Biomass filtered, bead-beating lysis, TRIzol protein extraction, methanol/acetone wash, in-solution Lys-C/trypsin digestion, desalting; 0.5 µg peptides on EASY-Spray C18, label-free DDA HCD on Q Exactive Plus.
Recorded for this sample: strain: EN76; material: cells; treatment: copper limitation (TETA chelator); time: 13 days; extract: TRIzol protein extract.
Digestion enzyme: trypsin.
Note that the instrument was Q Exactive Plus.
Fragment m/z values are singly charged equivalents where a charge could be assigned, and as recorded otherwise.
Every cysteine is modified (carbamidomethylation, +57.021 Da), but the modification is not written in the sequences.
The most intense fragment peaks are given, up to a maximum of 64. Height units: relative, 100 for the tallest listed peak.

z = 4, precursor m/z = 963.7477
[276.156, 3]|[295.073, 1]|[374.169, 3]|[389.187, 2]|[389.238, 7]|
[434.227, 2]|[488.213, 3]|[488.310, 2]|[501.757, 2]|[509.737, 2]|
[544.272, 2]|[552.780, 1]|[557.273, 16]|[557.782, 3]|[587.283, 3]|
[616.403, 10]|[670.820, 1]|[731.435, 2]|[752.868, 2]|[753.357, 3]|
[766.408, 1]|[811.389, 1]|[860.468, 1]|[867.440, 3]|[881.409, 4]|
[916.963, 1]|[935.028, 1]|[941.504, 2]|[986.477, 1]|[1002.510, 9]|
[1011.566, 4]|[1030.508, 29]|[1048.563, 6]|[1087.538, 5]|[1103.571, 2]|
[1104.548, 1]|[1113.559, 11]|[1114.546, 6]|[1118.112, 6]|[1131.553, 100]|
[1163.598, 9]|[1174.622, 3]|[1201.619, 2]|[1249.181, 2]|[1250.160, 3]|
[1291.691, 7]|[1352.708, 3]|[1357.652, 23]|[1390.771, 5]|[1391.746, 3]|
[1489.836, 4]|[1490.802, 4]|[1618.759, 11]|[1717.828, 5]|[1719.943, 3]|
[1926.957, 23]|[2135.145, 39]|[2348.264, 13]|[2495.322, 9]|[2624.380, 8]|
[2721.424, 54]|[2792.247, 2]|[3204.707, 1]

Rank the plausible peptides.
1. IHSGRGTGTYTPEFNVNSTIMVVVKDSMVDKVIEK: 99%

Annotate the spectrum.
276.156 → y2
389.238 → y3
488.310 → y4
616.403 → y5
731.435 → y6
1048.563 → y9
1163.598 → y10
1291.691 → y11
1390.771 → y12
1489.836 → y13
1719.943 → y15
860.468 → y15++
2135.145 → y19
2348.264 → y21
1174.622 → y21++
2495.322 → y22
2624.380 → y23
2721.424 → y24
941.504 → y25+++
766.408 → b8
867.440 → b9
434.227 → b9++
1030.508 → b10
1131.553 → b11
1357.652 → b13
752.868 → b14++
1618.759 → b15
1717.828 → b16
1352.708 → y24-NH3++
1113.559 → b11-H2O
1114.546 → b11-NH3
557.273 → b11-H2O++
670.820 → b13-NH3++
1002.510 → a10
374.169 → int PEF
488.213 → int PEFN
587.283 → int PEFNV

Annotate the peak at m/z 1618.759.
You are looking at b15 at m/z 1618.759, which corresponds to the first 15 residues (IHSGRGTGTYTPEFN), charge 1+.